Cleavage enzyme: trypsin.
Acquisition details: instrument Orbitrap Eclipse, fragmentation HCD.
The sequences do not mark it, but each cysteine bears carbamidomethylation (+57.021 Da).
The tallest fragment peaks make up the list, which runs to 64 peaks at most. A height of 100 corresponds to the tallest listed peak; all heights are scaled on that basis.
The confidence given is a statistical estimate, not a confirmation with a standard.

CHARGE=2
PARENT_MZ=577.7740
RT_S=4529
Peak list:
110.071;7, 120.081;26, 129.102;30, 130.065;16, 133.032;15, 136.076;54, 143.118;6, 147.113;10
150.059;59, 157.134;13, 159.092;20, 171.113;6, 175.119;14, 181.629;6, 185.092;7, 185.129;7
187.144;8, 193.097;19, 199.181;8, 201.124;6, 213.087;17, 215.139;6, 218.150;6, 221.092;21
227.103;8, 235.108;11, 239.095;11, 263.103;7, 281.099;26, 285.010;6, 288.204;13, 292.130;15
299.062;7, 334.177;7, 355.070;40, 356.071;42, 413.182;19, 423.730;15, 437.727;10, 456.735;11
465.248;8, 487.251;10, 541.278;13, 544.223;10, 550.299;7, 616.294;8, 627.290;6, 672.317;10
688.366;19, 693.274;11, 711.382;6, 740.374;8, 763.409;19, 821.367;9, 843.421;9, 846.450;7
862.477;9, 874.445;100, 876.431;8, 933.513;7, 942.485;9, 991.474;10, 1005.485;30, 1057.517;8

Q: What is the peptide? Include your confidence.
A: YGIKPEWMM [0.99]

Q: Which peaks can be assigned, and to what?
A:
- 150.059: y1 +M
- 281.099: y2 +M
- 693.274: y5 +PEW
- 821.367: y6 +K
- 991.474: y8 +GI
- 221.092: b2 +YG
- 334.177: b3 +I
- 688.366: b6 +KPE
- 874.445: b7 +W
- 437.727: b7++
- 1005.485: b8 +M
- 193.097: a2
- 846.450: a7
- 143.118: internal GI-CO
- 171.113: internal GI
- 227.103: internal PE
- 413.182: internal PEW
- 541.278: internal KPEW
- 544.223: internal PEWM
- 136.076: imm Y
- 159.092: imm W

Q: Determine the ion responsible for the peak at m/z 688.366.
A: m/z 688.366, ion b6, the first 6 residues (YGIKPE), charge 1+.